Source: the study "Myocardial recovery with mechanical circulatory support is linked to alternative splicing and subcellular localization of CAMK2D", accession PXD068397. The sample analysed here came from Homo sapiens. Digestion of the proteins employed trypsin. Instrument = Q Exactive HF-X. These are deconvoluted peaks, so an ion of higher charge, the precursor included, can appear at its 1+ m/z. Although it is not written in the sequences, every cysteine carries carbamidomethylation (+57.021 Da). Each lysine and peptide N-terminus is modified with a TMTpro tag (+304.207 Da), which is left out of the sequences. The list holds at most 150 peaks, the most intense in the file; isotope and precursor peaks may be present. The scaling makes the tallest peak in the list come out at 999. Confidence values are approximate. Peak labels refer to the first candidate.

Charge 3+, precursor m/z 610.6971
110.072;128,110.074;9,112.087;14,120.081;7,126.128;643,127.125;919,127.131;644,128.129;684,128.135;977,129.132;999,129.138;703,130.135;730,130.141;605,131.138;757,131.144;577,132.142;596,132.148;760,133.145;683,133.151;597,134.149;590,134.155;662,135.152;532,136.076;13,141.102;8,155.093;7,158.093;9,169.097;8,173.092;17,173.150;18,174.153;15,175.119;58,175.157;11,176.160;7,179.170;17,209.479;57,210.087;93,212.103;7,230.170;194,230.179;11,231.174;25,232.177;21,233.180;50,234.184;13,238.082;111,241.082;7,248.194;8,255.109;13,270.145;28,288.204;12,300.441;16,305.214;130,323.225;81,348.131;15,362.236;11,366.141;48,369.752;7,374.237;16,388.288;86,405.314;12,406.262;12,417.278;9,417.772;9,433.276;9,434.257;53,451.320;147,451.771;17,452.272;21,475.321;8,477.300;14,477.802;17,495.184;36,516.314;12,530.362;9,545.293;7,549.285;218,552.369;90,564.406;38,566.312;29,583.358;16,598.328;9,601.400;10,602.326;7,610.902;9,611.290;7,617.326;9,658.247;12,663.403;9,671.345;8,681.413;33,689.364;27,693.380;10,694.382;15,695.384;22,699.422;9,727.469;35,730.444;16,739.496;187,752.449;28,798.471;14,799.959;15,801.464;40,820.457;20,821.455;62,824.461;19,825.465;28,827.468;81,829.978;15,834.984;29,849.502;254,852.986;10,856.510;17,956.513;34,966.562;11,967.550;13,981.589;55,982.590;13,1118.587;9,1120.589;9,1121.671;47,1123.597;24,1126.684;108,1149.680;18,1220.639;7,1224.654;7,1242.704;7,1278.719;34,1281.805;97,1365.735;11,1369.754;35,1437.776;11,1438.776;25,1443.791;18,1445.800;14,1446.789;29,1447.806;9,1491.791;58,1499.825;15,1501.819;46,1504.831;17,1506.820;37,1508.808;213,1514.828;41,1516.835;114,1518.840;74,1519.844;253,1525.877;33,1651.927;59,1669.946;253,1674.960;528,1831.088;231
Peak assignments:
* 126.128 = reporter ion
* 127.125 = reporter ion
* 127.131 = reporter ion
* 128.129 = reporter ion
* 128.135 = reporter ion
* 129.132 = reporter ion
* 129.138 = reporter ion
* 130.135 = reporter ion
* 130.141 = reporter ion
* 131.138 = reporter ion
* 131.144 = reporter ion
* 132.142 = reporter ion
* 132.148 = reporter ion
* 133.145 = reporter ion
* 133.151 = reporter ion
* 134.149 = reporter ion
* 134.155 = reporter ion
* 135.152 = reporter ion
* 305.214 = tag ion
* 406.262 = a1
* 434.257 = b1
* 451.320 = y1
* 549.285 = b2
* 552.369 = y2
* 663.403 = y3-H2O
* 681.413 = y3
* 752.449 = y4
* 849.502 = y5
* 981.589 = b3
* 982.590 = b3 M+1
* 1149.680 = b5
* 1278.719 = b6
* 1281.805 = y6
Potential peptides:
1. EDKPAETK (almost certain)
Calculated mass: 1829.0716 Da
Error: -1.2 ppm
Bond coverage: 7 of 7
Precursor neutral mass: 1829.069 Da
Order not fixed by the main ion series: none